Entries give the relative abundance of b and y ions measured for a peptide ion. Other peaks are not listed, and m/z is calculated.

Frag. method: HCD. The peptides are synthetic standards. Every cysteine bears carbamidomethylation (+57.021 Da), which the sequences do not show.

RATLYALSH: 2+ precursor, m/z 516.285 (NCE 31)
{156.077, 100} (y1)
{243.109, 56} (y2)
{338.692, 4} (b6++)
{356.193, 6} (y3)
{427.230, 5} (y4)
{438.751, 2} (b8++)
{442.277, 4} (b4)
{605.341, 10} (b5)
{676.378, 27} (b6)
{789.462, 36} (b7)
{876.494, 40} (b8)

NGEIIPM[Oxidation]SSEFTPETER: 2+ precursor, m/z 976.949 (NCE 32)
{172.072, 39} (b2)
{175.119, 6} (y1)
{301.114, 100} (b3)
{304.162, 2} (y2)
{405.209, 5} (y3)
{414.198, 66} (b4)
{527.282, 7} (b5)
{631.305, 27} (y5)
{713.811, 38} (y12++)
{732.352, 11} (y6)
{770.353, 5} (y13++)
{879.421, 11} (y7)
{1008.463, 5} (y8)
{1095.495, 8} (y9)
{1182.527, 16} (y10)
{1329.563, 4} (y11)
{1426.615, 80} (y12)
{1539.700, 7} (y13)
{1652.784, 2} (y14)

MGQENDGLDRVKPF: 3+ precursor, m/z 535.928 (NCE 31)
{166.086, 1} (y1)
{189.069, 12} (b2)
{263.139, 82} (y2)
{317.128, 7} (b3)
{323.705, 2} (y5++)
{381.219, 2} (y6++)
{391.234, 5} (y3)
{466.272, 15} (y8++)
{523.785, 6} (y9++)
{580.807, 20} (y10++)
{645.328, 38} (y11++)
{646.404, 4} (y5)
{709.357, 15} (y12++)
{720.849, 7} (b13++)
{737.868, 100} (y13++)
{761.430, 2} (y6)
{931.536, 6} (y8)
{1046.563, 2} (y9)
{1160.606, 2} (y10)
{1289.648, 1} (y11)

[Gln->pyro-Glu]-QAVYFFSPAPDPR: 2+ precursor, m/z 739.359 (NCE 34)
{175.119, 4} (y1)
{272.172, 100} (y2)
{282.145, 6} (b3)
{445.208, 26} (b4)
{484.251, 3} (y4)
{555.289, 1} (y5)
{592.277, 6} (b5)
{652.341, 18} (y6)
{739.373, 43} (y7)
{886.442, 17} (y8)
{1033.510, 7} (y9)

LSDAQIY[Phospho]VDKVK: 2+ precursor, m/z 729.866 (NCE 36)
{147.113, 35} (y1)
{201.123, 25} (b2)
{246.181, 23} (y2)
{316.150, 59} (b3)
{374.276, 46} (y3)
{387.187, 22} (b4)
{416.204, 5} (y6++)
{472.746, 2} (y7++)
{489.303, 31} (y4)
{515.246, 18} (b5)
{536.776, 2} (y8++)
{572.294, 6} (y9++)
{588.372, 29} (y5)
{628.330, 2} (b6)
{629.808, 5} (y10++)
{673.324, 6} (y11++)
{831.401, 100} (y6)
{871.360, 2} (b7)
{944.485, 81} (y7)
{1072.544, 5} (y8)
{1143.581, 16} (y9)
{1258.608, 10} (y10)
{1345.640, 6} (y11)

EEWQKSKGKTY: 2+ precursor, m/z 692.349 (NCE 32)
{182.081, 41} (y1)
{259.092, 58} (b2)
{283.129, 100} (y2)
{411.224, 19} (y3)
{445.172, 20} (b3)
{468.245, 32} (y4)
{551.288, 54} (b9++)
{563.306, 83} (y9++)
{573.230, 15} (b4)
{601.812, 61} (b10++)
{627.828, 19} (y10++)
{811.467, 90} (y7)
{916.452, 15} (b7)
{939.526, 33} (y8)
{1125.605, 26} (y9)